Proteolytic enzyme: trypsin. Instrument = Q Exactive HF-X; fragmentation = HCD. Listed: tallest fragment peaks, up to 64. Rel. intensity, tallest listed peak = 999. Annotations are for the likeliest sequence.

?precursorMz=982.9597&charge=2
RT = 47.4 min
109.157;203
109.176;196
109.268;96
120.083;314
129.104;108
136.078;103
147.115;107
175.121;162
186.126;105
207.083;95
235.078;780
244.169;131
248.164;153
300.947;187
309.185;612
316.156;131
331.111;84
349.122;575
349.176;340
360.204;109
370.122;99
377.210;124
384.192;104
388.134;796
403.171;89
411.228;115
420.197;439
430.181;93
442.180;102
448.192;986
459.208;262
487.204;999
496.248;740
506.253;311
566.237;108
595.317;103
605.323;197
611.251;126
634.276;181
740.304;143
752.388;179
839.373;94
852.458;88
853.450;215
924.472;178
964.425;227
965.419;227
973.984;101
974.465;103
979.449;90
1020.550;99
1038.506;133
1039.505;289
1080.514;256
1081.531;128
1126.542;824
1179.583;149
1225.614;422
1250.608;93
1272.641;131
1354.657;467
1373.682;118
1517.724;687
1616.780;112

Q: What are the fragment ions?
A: y1 +K 147.115 | y2 +T 248.164 | y3 +E 377.210 | y4 +E 506.253 | y5 +V 605.323 | y6 +F 752.388 | y7 +T 853.450 | y8 +A 924.472 | y9 +D 1039.505 | y10 +S 1126.542 | y11 +V 1225.614 | y12 +E 1354.657 | y13 +Y 1517.724 | y14 +V 1616.780 | b2 +M[Oxidation]S 235.078 | b3 +N 349.122 | b4 +V 448.192 | b6 +YE 740.304 | b7 +V 839.373 | y1-H2O 129.104 | b3-H2O 331.111 | b4-CH4SO 384.192 | b4-H2O 430.181 | a2 207.083 | a4 420.197 | internal-EVS 316.156 | immonium F 120.083 | immonium Y 136.078

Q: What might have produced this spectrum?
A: {"M[Oxidation]SNVYEVSDATFVEETK": "very high, 99%"}

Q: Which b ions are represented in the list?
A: b2, b3, b4, b6 and b7.

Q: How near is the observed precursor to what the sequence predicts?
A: Theoretical m/z = 982.9433, thus error = +16.7 ppm.

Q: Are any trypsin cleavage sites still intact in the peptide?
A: No missed sites.